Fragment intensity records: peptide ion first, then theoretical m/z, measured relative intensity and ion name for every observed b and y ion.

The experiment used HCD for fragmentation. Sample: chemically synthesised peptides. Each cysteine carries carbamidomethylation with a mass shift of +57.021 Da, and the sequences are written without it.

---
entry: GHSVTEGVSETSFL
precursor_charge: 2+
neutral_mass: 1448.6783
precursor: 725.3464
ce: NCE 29
peak_mz: [132.1019, 195.0876, 279.1703, 282.1197, 334.6536, 366.2024, 381.1881, 384.1878, 427.7038, 467.2500, 482.2358, 492.2251, 542.7489, 586.2650, 611.2784, 668.2998, 683.3246, 767.3682, 854.4003, 983.4429, 1084.4906, 1171.5226, 1318.5909]
I: [11, 12, 95, 13, 3, 9, 8, 17, 9, 8, 12, 9, 11, 4, 20, 25, 5, 100, 28, 30, 23, 35, 7]
ann: ["y1", "b2", "y2", "b3", "b7²⁺", "y3", "b4", "b8²⁺", "b9²⁺", "y4", "b5", "b10²⁺", "b11²⁺", "b12²⁺", "b6", "b7", "y6", "b8", "b9", "b10", "b11", "b12", "b13"]

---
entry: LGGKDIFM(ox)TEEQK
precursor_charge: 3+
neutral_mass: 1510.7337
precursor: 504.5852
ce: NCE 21
peak_mz: [147.1128, 171.1128, 275.1714, 317.6558, 366.2080, 391.1735, 404.2140, 439.7257, 464.7077, 471.2562, 490.2495, 533.2566, 554.7708, 584.3402, 619.2921, 634.3043, 671.3214, 683.3214, 699.8321, 731.4086, 781.3397, 878.4440, 928.4081]
I: [3, 7, 3, 2, 4, 6, 2, 13, 3, 3, 3, 5, 2, 7, 2, 21, 26, 2, 100, 7, 10, 2, 1]
ann: ["y1", "b2", "y2", "y5²⁺", "b7²⁺", "y6²⁺", "y3", "b8²⁺", "y7²⁺", "b5", "b9²⁺", "y4", "b10²⁺", "b6", "b11²⁺", "y5", "y11²⁺", "b12²⁺", "y12²⁺", "b7", "y6", "b8", "y7"]

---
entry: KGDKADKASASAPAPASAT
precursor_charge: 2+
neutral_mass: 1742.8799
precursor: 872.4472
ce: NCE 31
peak_mz: [120.0655, 186.1237, 278.1347, 301.1506, 349.1718, 429.2456, 446.2245, 500.2827, 517.2617, 530.2751, 565.7936, 614.3144, 615.3097, 649.8386, 685.3515, 698.3650, 733.8835, 743.4046, 772.3835, 777.3995, 808.3997, 812.9181, 814.4418, 901.4738, 930.4527, 972.5109, 1001.4898, 1059.5430, 1129.5848, 1130.5801, 1227.6328, 1244.6117, 1298.6699]
I: [1, 2, 4, 7, 2, 6, 100, 3, 5, 2, 6, 45, 24, 30, 11, 9, 26, 6, 1, 22, 2, 29, 6, 5, 1, 9, 1, 8, 3, 42, 2, 2, 51]
ann: ["y1", "b2", "y3", "b3", "y4", "b4", "y5", "b5", "y6", "b11²⁺", "b12²⁺", "y7", "b6", "b14²⁺", "y8", "b15²⁺", "b16²⁺", "b7", "y9", "b17²⁺", "y18²⁺", "b18²⁺", "b8", "b9", "y11", "b10", "y12", "b11", "y13", "b12", "b13", "y14", "b14"]

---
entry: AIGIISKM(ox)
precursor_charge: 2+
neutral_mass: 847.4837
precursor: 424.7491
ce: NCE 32
peak_mz: [166.0532, 185.1284, 242.1499, 294.1482, 355.2340, 381.1802, 494.2643, 607.3484, 664.3698]
I: [53, 59, 46, 64, 4, 100, 67, 8, 64]
ann: ["y1", "b2", "b3", "y2", "b4", "y3", "y4", "y5", "y6"]

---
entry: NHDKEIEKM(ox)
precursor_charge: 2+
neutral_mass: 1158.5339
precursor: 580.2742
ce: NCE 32
peak_mz: [166.0532, 252.1091, 294.1482, 367.1360, 423.1908, 495.2310, 497.7513, 523.2527, 536.2748, 624.2736, 665.3174, 737.3577, 793.4124, 866.4003, 908.4393, 994.4952]
I: [100, 78, 46, 24, 9, 9, 50, 30, 17, 11, 11, 33, 17, 54, 52, 24]
ann: ["y1", "b2", "y2", "b3", "y3", "b4", "b8²⁺", "y8²⁺", "y4", "b5", "y5", "b6", "y6", "b7", "y7", "b8"]

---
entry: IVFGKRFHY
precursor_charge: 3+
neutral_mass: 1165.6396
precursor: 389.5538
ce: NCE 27
peak_mz: [182.0812, 213.1598, 319.1401, 375.7059, 404.2166, 477.7509, 493.2902, 527.2851, 622.3096, 750.4045, 807.4260, 954.4944]
I: [3, 6, 1, 1, 7, 100, 2, 65, 1, 1, 9, 1]
ann: ["y1", "b2", "y2", "y5²⁺", "y6²⁺", "y7²⁺", "b8²⁺", "y8²⁺", "y4", "y5", "y6", "y7"]

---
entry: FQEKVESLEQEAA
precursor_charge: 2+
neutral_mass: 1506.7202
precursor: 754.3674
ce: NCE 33
peak_mz: [161.0921, 276.1343, 290.1347, 405.1768, 418.1932, 424.7111, 481.2531, 533.2719, 545.7744, 547.2358, 609.8037, 632.3402, 660.3199, 674.3250, 761.3828, 848.4149, 961.4989, 1090.5415, 1103.5579, 1218.6001, 1232.6005, 1347.6427]
I: [49, 100, 11, 42, 10, 7, 16, 18, 44, 2, 28, 43, 4, 22, 51, 33, 54, 55, 4, 15, 5, 3]
ann: ["y2", "b2", "y3", "b3", "y4", "b7²⁺", "b8²⁺", "b4", "b9²⁺", "y5", "b10²⁺", "b5", "y6", "b11²⁺", "b6", "b7", "b8", "b9", "y10", "b10", "y11", "b11"]